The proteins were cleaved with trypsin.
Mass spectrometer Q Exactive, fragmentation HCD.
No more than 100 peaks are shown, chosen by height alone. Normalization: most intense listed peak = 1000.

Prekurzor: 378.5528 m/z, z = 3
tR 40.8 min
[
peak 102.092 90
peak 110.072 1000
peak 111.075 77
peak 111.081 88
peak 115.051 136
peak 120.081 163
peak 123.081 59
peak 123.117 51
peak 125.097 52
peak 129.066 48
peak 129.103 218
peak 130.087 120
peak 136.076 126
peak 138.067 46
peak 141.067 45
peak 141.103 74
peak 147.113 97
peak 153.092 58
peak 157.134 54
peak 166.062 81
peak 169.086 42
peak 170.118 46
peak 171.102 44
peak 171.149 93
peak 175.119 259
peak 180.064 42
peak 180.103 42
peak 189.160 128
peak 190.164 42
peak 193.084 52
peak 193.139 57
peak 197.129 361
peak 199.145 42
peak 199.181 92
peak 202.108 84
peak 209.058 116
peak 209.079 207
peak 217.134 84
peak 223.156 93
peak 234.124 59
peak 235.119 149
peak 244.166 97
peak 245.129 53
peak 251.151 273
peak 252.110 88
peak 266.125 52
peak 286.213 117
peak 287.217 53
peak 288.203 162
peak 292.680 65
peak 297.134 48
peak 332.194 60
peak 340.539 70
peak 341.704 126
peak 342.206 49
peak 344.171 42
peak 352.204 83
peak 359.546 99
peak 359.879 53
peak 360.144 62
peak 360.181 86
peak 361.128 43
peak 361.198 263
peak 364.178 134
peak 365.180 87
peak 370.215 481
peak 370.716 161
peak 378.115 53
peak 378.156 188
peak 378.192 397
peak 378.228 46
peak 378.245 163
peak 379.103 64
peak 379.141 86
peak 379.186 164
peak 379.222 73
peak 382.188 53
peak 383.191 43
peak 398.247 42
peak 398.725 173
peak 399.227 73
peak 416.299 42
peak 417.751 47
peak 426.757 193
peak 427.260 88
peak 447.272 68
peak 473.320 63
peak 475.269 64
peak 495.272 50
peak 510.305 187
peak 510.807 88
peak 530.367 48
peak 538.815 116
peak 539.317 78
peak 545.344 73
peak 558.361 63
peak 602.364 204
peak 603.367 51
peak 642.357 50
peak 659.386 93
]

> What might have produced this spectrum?
(pyro)-QLLHEK(gg)IR (0.95)

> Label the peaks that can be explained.
110.072 -> imm(H), 111.075 -> imm(H)+i, 175.119 -> y1, 197.129 -> a2, 288.203 -> y2, 398.725 -> y5^2, 399.227 -> y5^2+i, 447.272 -> a4, 475.269 -> b4, 642.357 -> y4-NH3, 659.386 -> y4

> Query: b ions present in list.
b4.